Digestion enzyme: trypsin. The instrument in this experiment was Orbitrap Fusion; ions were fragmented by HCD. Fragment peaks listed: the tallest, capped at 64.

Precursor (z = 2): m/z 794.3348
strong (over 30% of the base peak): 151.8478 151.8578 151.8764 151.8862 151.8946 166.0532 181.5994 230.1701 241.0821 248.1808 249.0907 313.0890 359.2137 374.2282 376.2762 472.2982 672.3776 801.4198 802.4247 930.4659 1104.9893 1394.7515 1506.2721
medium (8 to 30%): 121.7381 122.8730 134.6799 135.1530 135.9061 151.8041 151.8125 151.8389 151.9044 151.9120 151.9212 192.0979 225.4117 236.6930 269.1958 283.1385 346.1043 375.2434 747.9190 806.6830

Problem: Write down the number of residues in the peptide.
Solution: 11 residues long.

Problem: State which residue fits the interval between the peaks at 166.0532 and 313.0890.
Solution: The gap comes to 147.0358. The residue that fits is methionine (M) with oxidation, residue mass 147.0354.

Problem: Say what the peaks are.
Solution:
y1 +M(+15.99)	166.0532
y2 +M(+15.99)	313.0890
b1 +(+229.16)-E	359.2137
b2 +I	472.2982
b4 +AE	672.3776
b5 +E	801.4198
b6 +E	930.4659
y2-CH4SO	249.0907
whole tag	230.1701

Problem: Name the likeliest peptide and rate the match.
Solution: (+229.16)-EIAEEEEESM(+15.99)M(+15.99) - 0.99

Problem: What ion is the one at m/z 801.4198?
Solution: The ion b5 gives the peak at m/z 801.4198; it corresponds to the first 5 residues (EIAEE), charge 1+.